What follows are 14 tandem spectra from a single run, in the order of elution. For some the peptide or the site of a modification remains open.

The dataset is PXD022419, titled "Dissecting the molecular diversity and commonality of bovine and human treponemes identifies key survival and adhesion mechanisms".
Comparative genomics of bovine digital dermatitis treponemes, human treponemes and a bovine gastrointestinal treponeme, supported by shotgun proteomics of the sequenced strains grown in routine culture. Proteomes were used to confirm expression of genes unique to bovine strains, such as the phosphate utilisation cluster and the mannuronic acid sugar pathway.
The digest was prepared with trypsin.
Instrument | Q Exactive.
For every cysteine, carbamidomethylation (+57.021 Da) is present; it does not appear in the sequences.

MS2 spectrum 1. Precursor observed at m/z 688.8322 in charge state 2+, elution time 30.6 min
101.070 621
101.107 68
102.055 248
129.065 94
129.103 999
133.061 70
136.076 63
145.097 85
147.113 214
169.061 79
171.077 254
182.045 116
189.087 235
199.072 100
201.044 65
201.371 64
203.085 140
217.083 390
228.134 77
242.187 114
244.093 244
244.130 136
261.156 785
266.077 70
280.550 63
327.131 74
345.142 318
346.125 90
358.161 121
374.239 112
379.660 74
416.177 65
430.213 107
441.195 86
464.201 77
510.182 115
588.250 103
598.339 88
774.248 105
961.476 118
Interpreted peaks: Imm-Q (101.070); Imm-K (101.107); Imm-E (102.055); y1 (133.061); a2 (189.087); b2-H2O (199.072); b2 (217.083); y2-NH3 (244.130); y2 (261.156); b3-H2O (327.131); b3 (345.142); internal ETD (346.125); internal DEL (358.161); y3 (374.239); b4 (416.177); y8 (961.476)
Candidate peptides:
1) TDQAETDELIKN (99%)

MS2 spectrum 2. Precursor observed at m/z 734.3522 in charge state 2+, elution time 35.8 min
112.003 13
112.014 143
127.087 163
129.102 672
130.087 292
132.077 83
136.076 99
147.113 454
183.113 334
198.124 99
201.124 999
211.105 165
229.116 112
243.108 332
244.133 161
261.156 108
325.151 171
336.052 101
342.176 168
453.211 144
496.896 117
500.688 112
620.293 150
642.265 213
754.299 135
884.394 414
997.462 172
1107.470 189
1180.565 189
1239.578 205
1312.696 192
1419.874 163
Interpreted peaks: y1-H2O (129.102); y1-NH3 (130.087); y1 (147.113); a2 (201.124); b2-H2O (211.105); b2 (229.116); internal NQ (243.108); y2-NH3 (244.133); y2 (261.156); b3-H2O (325.151); internal VNQ (342.176); b4-H2O (453.211); y10++ (620.293); y5 (642.265); y7 (884.394); y8 (997.462); y10 (1239.578)
Candidate peptides:
1) EVNQLIEEETNK, carrying a sodium ion in place of a proton (+21.982 Da) at an undetermined site (90%)

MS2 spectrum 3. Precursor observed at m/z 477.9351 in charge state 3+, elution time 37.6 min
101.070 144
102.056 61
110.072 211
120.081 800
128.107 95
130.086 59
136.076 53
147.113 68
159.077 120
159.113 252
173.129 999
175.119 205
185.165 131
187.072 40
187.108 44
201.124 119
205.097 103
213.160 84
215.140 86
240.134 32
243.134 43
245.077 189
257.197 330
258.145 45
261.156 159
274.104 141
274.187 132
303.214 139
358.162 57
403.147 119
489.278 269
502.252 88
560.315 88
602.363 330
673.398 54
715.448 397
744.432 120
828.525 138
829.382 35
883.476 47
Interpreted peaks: Imm-E (102.056); a2 (173.129); y1 (175.119); b2 (201.124); internal VSA-H2O (240.134); internal VSA (258.145); internal SAD (274.104); y2 (303.214); internal DEI (358.162); internal SADE (403.147); y4 (489.278); y5 (602.363); y6 (715.448); y7 (828.525)
Candidate peptides:
1) TVSADEIILGEKR picked at isotope +1 (99%)

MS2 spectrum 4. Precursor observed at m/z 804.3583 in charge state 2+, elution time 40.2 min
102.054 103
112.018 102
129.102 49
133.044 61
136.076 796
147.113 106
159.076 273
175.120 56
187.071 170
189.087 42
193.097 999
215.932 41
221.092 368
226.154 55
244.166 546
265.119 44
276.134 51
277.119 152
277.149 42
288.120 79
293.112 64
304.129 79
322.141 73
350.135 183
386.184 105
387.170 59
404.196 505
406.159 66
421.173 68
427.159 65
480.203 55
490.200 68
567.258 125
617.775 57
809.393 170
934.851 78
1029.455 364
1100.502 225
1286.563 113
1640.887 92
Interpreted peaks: Imm-E (102.054); y1-H2O (129.102); Imm-C(cam) (133.044); Imm-Y (136.076); y1 (147.113); internal TG (159.076); internal GE (187.071); a2 (193.097); b2 (221.092); y2-H2O (226.154); y2 (244.166); internal YT (265.119); internal TGE (288.120); internal YE (293.112); b3-H2O (304.129); b3 (322.141); internal GYE (350.135); y3-H2O (386.184); y3-NH3 (387.170); y3 (404.196); internal EAGY (421.173); b5-H2O (490.200); y4 (567.258); y6 (809.393); y8 (1029.455); y9 (1100.502); y11 (1286.563)
Candidate peptides:
1) GYTGEAGYEIYCPK (99%)

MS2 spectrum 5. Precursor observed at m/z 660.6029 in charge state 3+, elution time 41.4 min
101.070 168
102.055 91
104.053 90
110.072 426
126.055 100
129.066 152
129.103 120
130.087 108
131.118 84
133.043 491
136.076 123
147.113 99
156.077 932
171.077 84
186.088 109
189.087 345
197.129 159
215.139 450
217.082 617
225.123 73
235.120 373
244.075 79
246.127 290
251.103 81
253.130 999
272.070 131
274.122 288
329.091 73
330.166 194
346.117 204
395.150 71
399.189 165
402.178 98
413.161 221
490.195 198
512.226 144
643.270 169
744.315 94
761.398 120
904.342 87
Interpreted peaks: Imm-Q (101.070); Imm-E (102.055); Imm-M (104.053); Imm-H (110.072); Imm-C(cam) (133.043); y1 (156.077); internal GQ (186.088); a2 (189.087); b2 (217.082); y2-H2O (235.120); internal IC-CO (246.127); y2 (253.130); internal IC (274.122); b3 (330.166); internal QCG (346.117); y3-H2O (395.150); internal CIQ (402.178); y3 (413.161); b4 (490.195); y4 (512.226); y5 (643.270); y6 (744.315); y7 (904.342)
Candidate peptides:
1) SEICIQCGQCTMVCPH (99%)

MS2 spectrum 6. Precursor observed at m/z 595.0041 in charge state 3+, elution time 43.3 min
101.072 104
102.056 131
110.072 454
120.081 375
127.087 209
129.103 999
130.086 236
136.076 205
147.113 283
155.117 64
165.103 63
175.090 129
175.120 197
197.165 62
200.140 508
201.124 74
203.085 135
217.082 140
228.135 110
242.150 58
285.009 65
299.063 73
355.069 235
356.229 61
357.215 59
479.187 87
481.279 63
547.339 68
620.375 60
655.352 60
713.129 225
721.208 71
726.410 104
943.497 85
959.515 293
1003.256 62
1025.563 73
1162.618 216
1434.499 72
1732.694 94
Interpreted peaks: Imm-Q (101.072); Imm-E (102.056); Imm-H (110.072); Imm-F (120.081); y1-H2O (129.103); y1-NH3 (130.086); y1 (147.113); y3-H2O (356.229); y3-NH3 (357.215); b4-NH3 (481.279); y5 (620.375); b11++ (655.352); b6 (726.410); y8 (943.497); b9 (1025.563); b10 (1162.618)
Candidate peptides:
1) KIQQLDIGEHFVQVK picked at isotope +1 (90%)

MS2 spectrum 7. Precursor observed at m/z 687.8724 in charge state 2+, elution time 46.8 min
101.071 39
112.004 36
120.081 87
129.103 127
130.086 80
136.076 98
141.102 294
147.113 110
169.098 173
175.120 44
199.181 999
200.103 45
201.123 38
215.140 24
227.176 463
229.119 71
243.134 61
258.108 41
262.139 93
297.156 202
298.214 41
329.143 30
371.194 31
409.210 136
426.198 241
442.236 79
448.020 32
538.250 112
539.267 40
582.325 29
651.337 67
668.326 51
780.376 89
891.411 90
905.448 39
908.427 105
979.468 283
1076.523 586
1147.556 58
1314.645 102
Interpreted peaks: Imm-Q (101.071); Imm-F (120.081); y1-H2O (129.103); y1-NH3 (130.086); internal AP-CO (141.102); y1 (147.113); internal AP (169.098); a2 (199.181); internal AQ (200.103); internal EI-CO (215.140); b2 (227.176); internal EI (243.134); internal QE (258.108); y2 (262.139); internal PAQ (297.156); b3 (298.214); internal AQE (329.143); internal QEI (371.194); y3 (409.210); internal PAQE (426.198); y4 (538.250); y5 (651.337); internal PAQEIE (668.326); y6 (780.376); y7-NH3 (891.411); y7 (908.427); y8 (979.468); y9 (1076.523); y10 (1147.556)
Candidate peptides:
1) LIAPAQEIEFDK picked at isotope +1 (99%)

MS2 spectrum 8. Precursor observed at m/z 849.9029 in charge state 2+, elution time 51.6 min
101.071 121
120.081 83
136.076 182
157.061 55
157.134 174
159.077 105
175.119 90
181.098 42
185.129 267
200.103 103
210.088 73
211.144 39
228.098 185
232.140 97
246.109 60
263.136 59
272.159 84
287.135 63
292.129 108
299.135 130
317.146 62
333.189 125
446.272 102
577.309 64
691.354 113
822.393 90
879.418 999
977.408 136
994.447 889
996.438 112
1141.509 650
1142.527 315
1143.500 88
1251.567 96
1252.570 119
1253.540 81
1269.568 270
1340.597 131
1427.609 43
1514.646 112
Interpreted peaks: Imm-Q (101.071); Imm-F (120.081); a2 (157.134); internal AS (159.077); y1 (175.119); b2 (185.129); internal AQ (200.103); internal ASS-H2O (228.098); y2 (232.140); internal ASS (246.109); b3 (272.159); internal SAQ (287.135); internal ASSA (317.146); y3 (333.189); y4 (446.272); y5 (577.309); y6 (691.354); y7 (822.393); y8 (879.418); y9-NH3 (977.408); y9 (994.447); y10 (1141.509); y11-H2O (1251.567); y11-NH3 (1252.570); b12 (1253.540); y11 (1269.568); y12 (1340.597); y14 (1514.646)
Candidate peptides:
1) IASSAQFN(deam)GMNMLTGR (99%)

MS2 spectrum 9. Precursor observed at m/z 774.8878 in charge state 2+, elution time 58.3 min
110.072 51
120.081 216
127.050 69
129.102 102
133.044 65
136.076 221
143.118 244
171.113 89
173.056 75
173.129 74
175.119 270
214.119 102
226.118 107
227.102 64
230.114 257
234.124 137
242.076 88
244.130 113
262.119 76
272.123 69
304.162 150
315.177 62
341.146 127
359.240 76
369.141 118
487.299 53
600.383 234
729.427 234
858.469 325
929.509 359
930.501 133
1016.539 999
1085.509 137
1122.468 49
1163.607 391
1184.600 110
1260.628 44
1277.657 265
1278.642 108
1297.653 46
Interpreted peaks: Imm-F (120.081); b2 (173.056); y1 (175.119); internal VN (214.119); internal NF-CO (234.124); a3 (244.130); internal NF (262.119); b3 (272.123); y3 (359.240); b4-NH3 (369.141); y4 (487.299); y5 (600.383); y6 (729.427); y7 (858.469); y8 (929.509); y9 (1016.539); y10 (1163.607); y11-NH3 (1260.628); y11 (1277.657)
Candidate peptides:
1) N(deam)GVNFSAEELQAIR (95%)

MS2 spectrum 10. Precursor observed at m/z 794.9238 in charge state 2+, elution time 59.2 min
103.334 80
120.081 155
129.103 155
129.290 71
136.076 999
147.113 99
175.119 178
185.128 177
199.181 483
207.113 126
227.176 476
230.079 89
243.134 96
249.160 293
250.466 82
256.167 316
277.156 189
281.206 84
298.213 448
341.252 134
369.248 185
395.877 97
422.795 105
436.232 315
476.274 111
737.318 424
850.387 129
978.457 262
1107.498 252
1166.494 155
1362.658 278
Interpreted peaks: Imm-F (120.081); y1 (175.119); internal IA (185.128); a2 (199.181); b2 (227.176); internal LE (243.134); internal IAA (256.167); b3 (298.213); a4 (341.252); b4 (369.248); y3 (436.232); y6 (737.318); y8 (978.457); y9 (1107.498); y12 (1362.658)
Candidate peptides:
1) LIAALEQLGEN(deam)NFR (95%)

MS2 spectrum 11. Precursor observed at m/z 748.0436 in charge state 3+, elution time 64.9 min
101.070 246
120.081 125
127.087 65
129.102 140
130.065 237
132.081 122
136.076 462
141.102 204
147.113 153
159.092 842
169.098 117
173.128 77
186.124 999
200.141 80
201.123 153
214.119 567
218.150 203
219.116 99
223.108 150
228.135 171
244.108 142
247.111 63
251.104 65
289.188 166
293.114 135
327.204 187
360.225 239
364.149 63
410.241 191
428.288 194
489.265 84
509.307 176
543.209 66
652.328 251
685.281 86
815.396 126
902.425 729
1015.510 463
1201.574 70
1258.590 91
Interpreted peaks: Imm-Q (101.070); y1-H2O (129.102); Imm-Y (136.076); y1 (147.113); Imm-W (159.092); a2 (186.124); y2-H2O (200.141); y2-NH3 (201.123); b2 (214.119); y2 (218.150); internal SY-CO (223.108); internal VQ (228.135); internal GW (244.108); internal SY (251.104); y3 (289.188); internal YE (293.114); b3 (327.204); y4 (360.225); internal YEA (364.149); b4-H2O (410.241); y5 (489.265); b5-H2O (509.307); internal SYYE (543.209); y6 (652.328); y7 (815.396); y8 (902.425); y9 (1015.510); y10 (1201.574); y11 (1258.590)
Candidate peptides:
1) NVLTVQAEQGWISYYEAAAK picked at isotope +1 (65%)
2) NVLTVQ(deam)AEQGWISYYEAAAK (20%)
3) NVLTVQAEQ(deam)GWISYYEAAAK (15%)
Deamidation and a 13C precursor both add about 1 Da.

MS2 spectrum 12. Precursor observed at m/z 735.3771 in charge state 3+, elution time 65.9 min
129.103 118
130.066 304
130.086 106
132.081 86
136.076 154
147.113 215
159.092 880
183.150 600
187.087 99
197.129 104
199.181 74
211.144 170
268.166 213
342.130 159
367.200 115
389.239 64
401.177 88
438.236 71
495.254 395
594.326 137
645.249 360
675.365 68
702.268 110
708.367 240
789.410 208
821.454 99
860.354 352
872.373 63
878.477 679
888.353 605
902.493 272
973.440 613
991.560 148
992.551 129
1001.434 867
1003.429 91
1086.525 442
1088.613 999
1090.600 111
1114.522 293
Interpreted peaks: y1-H2O (129.103); y2-NH3++ (130.066); y1-NH3 (130.086); y1 (147.113); Imm-W (159.092); b2-H2O (197.129); internal PED (342.130); y3 (389.239); internal NSAQ (401.177); y6 (675.365); y7 (789.410); y8 (902.493)
Candidate peptides:
1) LTVESPEDMWILNSAQLEK picked at isotope +1 (80%)
2) other (20%)

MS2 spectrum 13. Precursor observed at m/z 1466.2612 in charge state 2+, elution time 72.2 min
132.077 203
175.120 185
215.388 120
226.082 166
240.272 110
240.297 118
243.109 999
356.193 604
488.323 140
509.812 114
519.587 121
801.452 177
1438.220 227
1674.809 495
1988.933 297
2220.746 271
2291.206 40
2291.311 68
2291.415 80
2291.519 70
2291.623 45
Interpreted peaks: y1 (175.120); b2-NH3 (226.082); b2 (243.109); b3 (356.193); y4 (488.323)
Candidate peptides:
1) NQILSNTGIAMLAQANNNSQQVMSLLR picked at isotope +2 (50%)
2) other (50%)

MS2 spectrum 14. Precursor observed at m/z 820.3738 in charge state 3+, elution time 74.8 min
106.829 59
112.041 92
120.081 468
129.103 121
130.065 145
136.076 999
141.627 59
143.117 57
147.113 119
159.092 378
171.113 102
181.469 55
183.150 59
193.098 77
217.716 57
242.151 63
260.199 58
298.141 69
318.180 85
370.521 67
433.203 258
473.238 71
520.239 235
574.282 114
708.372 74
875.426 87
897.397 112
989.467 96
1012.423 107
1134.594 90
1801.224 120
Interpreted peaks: Imm-F (120.081); y1-H2O (129.103); Imm-Y (136.076); y1 (147.113); Imm-W (159.092); a2 (171.113); internal PEA (298.141); y3 (318.180); y4 (433.203); internal PLFD (473.238); y5 (520.239); b5 (574.282); y8 (897.397); y9 (1012.423)
Candidate peptides:
1) TPLFDPEAGWGYIDTEFSN(deam)GNK (85%)
2) other (15%)